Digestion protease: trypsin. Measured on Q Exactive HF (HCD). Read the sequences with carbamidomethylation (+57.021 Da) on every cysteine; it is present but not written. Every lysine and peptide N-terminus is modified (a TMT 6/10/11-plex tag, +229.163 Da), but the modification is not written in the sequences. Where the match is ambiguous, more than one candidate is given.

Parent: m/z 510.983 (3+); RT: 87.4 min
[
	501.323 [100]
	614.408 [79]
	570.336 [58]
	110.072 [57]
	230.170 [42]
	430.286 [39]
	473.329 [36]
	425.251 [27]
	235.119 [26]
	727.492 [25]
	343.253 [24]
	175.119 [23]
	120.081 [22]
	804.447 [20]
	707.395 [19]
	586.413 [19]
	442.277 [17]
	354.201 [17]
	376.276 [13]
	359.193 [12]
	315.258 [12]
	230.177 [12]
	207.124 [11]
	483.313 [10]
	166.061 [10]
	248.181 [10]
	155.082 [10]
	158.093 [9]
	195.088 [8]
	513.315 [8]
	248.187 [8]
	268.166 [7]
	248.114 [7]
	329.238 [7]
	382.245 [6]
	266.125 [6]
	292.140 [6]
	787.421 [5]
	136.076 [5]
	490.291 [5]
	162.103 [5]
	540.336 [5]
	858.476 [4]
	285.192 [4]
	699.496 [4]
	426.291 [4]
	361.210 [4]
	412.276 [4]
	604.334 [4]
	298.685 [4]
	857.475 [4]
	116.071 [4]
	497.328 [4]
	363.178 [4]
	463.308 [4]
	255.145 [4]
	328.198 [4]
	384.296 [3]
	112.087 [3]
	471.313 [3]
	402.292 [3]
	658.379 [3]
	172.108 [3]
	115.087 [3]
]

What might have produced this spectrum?
LSALLPHGAPGLR [0.99]

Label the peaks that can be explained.
y1 (175.119), y4 (442.277), y5 (513.315), y6 (570.336), y7 (707.395), y7^2 (354.201), y8 (804.447), b1 (343.253), b2 (430.286), b3 (501.323), b4 (614.408), b5 (727.492), y1-17 (158.093), y3-17 (328.198), y4-17 (425.251), y8-17 (787.421), b2-18 (412.276), b3-18 (483.313), a1 (315.258), a2 (402.292), a3 (473.329), a4 (586.413), a5 (699.496), internal-PG (155.082), internal-HG (195.088), internal-PH-28 (207.124), internal-PH (235.119), internal-HGA (266.125), internal-PGL (268.166), internal-PHG (292.140), internal-PHGA (363.178), imm H (110.072), imm R-17 (112.087), intact tag (230.170)

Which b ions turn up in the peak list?
b1, b2, b3, b4 and b5.